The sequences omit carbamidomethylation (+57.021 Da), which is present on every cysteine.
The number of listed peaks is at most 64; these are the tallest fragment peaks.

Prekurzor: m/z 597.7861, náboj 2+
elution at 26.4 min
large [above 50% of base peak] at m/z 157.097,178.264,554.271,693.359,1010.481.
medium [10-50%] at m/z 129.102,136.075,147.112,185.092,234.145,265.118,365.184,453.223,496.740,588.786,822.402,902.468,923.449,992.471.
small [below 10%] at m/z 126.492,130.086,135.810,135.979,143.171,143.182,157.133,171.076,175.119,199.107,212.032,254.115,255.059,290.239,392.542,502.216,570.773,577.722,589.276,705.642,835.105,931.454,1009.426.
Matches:
1) SPSTESQLMSK | almost certain
Mods: none; Chemical formula: C48H83N13O20S; Theoretical neutral mass: 1193.5598 Da; Precursor mass error: -1.8 ppm; Matched intensity: 67%; Bonds covered: 8 of 10; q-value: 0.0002; Measured neutral mass: 1193.558 Da; Order not shown by the fragments: S6-L8
Fragment ions: 129.102 y1-H2O, 130.086 y1-NH3, 147.112 y1, 157.097 a2, 185.092 b2, 234.145 y2, 254.115 b3-H2O, 365.184 y3, 453.223 y8-H2O++, 496.740 y9-H2O++, 502.216 b5, 554.271 y10++, 588.786 p-H2O++, 589.276 p-NH3++, 693.359 y6, 822.402 y7, 923.449 y8, 992.471 y9-H2O, 1010.481 y9

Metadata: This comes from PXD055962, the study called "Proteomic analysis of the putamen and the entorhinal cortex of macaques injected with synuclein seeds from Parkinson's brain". Recorded for this sample: organism: Papio (baboon). The digesting enzyme was trypsin. Setup: Orbitrap Fusion Lumos, HCD.